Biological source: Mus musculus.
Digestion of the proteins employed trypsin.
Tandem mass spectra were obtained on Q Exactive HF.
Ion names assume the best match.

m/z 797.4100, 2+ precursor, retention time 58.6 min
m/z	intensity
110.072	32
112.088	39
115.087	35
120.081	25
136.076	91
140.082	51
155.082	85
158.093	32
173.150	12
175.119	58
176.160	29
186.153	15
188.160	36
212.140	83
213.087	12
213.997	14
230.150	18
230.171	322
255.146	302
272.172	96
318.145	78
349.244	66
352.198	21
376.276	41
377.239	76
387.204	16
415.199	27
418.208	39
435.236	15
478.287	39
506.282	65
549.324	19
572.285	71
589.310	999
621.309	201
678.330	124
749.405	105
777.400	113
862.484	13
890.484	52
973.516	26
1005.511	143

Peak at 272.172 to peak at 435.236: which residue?
The gap amounts to 163.064; the matching residue is tyrosine (Y) at residue mass 163.063.

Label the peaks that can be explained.
y1 +R = 175.12, y2 +P = 272.17, y3 +Y = 435.24, y5 +PG = 589.31, y9 = 973.52, b1 +(+229.16)-F = 377.24, b2 +E = 506.28, b3 +D = 621.31, b4 +G = 678.33, b5 +V = 777.40, b6 +L = 890.48, b7 +D = 1005.51, y1-NH3 = 158.09, y2-NH3 = 255.15, y3-NH3 = 418.21, y5-NH3 = 572.29, a1 = 349.24, a2 = 478.29, a5 = 749.41, a6 = 862.48, internal PG = 155.08, internal DP = 213.09, internal PGY = 318.15, internal PGYP = 415.20, imm R-NH3 = 112.09, imm F = 120.08, imm Y = 136.08, tag ion = 230.17

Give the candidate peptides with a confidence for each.
(+229.16)-FEDGVLDPGYPR
How sure: 0.99

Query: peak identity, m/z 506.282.
m/z 506.282 is assigned as b2, that is, the first 2 residues (FE), charge 1+.

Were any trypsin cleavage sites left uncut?
No, none.